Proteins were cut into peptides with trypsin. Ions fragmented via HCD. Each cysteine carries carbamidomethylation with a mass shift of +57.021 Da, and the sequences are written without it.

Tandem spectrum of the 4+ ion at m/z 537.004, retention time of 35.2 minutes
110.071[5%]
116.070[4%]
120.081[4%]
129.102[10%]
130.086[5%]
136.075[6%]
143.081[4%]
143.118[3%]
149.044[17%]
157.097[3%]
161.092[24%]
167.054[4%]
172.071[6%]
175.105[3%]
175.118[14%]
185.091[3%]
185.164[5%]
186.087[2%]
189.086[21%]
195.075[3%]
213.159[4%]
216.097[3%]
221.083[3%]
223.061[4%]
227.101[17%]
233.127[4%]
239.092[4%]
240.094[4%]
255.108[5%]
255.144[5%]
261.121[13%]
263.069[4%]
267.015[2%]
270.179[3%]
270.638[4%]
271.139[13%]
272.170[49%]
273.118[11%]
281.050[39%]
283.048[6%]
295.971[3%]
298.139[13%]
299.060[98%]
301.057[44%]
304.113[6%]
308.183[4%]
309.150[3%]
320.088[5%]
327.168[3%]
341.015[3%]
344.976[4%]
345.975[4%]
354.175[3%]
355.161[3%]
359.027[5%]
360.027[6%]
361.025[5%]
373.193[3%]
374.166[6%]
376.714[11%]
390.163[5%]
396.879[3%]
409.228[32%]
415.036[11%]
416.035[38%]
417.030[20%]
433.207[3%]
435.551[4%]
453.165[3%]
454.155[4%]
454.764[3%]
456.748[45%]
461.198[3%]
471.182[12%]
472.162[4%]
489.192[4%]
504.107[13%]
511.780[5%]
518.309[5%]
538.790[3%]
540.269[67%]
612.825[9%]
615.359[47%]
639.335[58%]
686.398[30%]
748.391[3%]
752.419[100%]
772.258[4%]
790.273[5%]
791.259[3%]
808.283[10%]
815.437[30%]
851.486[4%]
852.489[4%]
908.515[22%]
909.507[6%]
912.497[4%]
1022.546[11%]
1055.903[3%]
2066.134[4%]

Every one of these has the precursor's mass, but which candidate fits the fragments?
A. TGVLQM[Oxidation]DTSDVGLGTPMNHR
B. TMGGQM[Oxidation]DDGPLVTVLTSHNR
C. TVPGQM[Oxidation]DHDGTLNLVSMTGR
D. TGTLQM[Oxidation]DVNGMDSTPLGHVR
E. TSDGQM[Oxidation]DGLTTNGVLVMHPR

Chosen: E (TSDGQM[Oxidation]DGLTTNGVLVMHPR).

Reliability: 0.99
Annotated peaks: H immonium at 110.07, int GV-CO at 129.10, int GV at 157.10, a2 at 161.09, int NG at 172.07, y1 at 175.12, int VL-CO at 185.16, int GQ at 186.09, b2 at 189.09, int VL at 213.16, int TN at 216.10, int TNG-H2O at 255.11, y2-NH3 at 255.14, int M[Oxidation]D at 263.07, int GVL at 270.18, y4^2 at 270.64, int NGV at 271.14, y2 at 272.17, int TNG at 273.12, b3 at 304.11, int M[Oxidation]DG at 320.09, int TTNG at 374.17, y6^2 at 376.71, y3 at 409.23, y8^2 at 454.76, a5 at 461.20, b5-H2O at 471.18, b5-NH3 at 472.16, b5 at 489.19, y9^2 at 511.78, y4 at 540.27, y11^2 at 612.83, y5 at 639.34, y6 at 752.42, b8-H2O at 790.27, b8 at 808.28, y7 at 851.49, y7 iso1 at 852.49, y8 at 908.52, y9 at 1022.55